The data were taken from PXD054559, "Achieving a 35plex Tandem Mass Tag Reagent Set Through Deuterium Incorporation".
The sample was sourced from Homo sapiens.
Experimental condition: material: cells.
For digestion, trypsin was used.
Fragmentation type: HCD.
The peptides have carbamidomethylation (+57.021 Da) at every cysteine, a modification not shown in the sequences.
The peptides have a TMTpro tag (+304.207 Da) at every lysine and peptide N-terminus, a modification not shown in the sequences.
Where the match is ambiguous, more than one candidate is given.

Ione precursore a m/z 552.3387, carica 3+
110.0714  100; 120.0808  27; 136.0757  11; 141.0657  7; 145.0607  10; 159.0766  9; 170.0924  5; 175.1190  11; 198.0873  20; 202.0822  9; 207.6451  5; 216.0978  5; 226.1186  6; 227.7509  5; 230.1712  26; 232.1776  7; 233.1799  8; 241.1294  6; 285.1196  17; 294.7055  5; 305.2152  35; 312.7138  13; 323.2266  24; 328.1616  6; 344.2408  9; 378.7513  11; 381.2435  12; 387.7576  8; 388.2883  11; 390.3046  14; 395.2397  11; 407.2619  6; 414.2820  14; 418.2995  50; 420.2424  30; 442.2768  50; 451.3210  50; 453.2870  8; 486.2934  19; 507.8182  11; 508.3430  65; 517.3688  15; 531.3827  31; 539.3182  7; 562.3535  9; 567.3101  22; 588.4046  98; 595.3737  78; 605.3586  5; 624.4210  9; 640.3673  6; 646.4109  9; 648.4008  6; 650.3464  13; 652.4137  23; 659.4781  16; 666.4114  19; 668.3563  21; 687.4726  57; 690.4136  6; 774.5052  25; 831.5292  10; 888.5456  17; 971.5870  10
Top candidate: LIGVSGGTASGK
Reliability: very strong
Precursor error: +1.9 ppm; Cleavages seen: 11 of 11; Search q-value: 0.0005; Measured neutral mass: 1653.994 Da; Specificity: one end was not made by the enzyme; Residues whose order the peaks leave open: none
Identified fragments: 141.0657 = int GT-H2O | 145.0607 = int SG | 159.0766 = int GT | 198.0873 = int GGT-H2O | 202.0822 = int SGG | 216.0978 = int GGT | 305.2152 = cleaved tag | 390.3046 = a1 | 418.2995 = b1 | 451.3210 = y1 | 508.3430 = y2 | 531.3827 = b2 | 588.4046 = b3 | 595.3737 = y3 | 648.4008 = y4-H2O | 659.4781 = a4 | 666.4114 = y4 | 687.4726 = b4 | 774.5052 = b5 | 831.5292 = b6 | 888.5456 = b7 | 971.5870 = b8-H2O